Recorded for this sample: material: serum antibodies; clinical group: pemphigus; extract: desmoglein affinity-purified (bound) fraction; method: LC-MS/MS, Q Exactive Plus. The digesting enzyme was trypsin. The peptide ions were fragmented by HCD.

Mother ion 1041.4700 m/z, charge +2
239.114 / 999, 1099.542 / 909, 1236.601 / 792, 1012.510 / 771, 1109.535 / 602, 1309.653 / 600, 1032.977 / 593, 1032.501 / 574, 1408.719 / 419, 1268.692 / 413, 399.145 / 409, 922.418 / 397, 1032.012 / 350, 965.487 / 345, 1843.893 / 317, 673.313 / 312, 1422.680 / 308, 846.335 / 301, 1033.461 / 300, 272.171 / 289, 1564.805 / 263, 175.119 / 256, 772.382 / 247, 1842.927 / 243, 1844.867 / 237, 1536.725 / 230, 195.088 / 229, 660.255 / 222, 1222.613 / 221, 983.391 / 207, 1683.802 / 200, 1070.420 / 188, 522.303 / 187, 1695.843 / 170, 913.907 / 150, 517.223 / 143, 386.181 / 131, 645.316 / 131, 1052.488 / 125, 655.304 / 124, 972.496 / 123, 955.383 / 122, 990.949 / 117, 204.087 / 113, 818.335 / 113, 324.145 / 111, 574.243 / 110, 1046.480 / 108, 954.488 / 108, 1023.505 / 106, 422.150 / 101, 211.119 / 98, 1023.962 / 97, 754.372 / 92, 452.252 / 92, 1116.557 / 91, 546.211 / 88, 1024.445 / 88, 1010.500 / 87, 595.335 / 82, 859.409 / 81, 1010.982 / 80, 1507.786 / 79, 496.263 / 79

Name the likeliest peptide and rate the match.
THC[+57.0215]FNWHSPTYEYALR
Reliability: 0.99

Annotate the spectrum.
b2 at 239.114, y9 at 1099.542, y10 at 1236.601, y8 at 1012.510, b3 at 399.145, y14^2+ at 922.418, y11 at 1422.680, b6 at 846.335, y1 at 175.119, y12 at 1536.725, b5 at 660.255, b7 at 983.391, y13 at 1683.802, b8 at 1070.420, y4 at 522.303, y14-NH3^2+ at 913.907, y15^2+ at 990.949, a6 at 818.335, internal-WH at 324.145, internal-C[+57.0215]FN at 422.150, a2 at 211.119, b4 at 546.211

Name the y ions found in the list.
y1, y4, y8, y9, y10, y11, y12, y13, y14 and y15.

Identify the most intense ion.
At m/z 239.114 the ion is b2, which denotes the first 2 residues (TH), charge 1+.

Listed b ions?
b2, b3, b4, b5, b6, b7 and b8.

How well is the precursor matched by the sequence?
The calculated m/z is 1041.4680, so the error is +2.0 ppm.